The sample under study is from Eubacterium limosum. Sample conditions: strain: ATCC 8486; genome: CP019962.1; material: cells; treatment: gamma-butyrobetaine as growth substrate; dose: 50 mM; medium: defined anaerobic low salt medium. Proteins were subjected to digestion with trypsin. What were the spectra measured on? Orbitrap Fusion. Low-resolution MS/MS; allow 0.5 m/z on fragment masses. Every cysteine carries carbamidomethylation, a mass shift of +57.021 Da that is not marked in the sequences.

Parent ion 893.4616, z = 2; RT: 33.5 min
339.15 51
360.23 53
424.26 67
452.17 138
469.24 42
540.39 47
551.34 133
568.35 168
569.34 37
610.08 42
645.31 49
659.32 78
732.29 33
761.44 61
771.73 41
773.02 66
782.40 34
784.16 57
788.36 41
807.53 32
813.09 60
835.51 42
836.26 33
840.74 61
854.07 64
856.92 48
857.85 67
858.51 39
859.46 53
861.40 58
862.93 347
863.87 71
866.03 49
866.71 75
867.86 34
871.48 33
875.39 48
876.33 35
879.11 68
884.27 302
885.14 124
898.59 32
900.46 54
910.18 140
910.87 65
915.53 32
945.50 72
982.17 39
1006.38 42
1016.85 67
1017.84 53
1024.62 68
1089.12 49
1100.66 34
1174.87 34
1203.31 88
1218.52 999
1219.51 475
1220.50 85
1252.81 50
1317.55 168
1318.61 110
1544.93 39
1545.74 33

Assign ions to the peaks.
y3 +QGR = 360.23; y6 +AEV = 659.32; y7 +E = 788.36; y8 +A = 859.46; y9 +F = 1006.38; y11 +PD = 1218.52; y12 +V = 1317.55; y14 +NI = 1544.93; y14++ = 773.02; b4 = 469.24; b5 +V = 568.35; b3-NH3 = 339.15; b4-NH3 = 452.17; b5-NH3 = 551.34; b8-NH3 = 910.18; a5 = 540.39; precursor-H2O++ = 884.27; b5 isotope = 569.34; y11 isotope = 1219.51; y12 isotope = 1318.61; y14 isotope = 1545.74

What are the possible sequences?
QINIVPDFAEAEVQGR
Assignment confidence: 0.99
Not ruled out: n/a

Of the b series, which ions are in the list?
b4 and b5.

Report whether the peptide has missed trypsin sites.
None were missed.

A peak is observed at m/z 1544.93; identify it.
m/z 1544.93: y14, the last 14 residues (NIVPDFAEAEVQGR), charge 1+.

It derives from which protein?
Sapep family Mn(2+)-dependent dipeptidase (PTZ04_02515, A0ABT5UJQ1), residues 207 to 222; number of other genes with the same peptide: 2.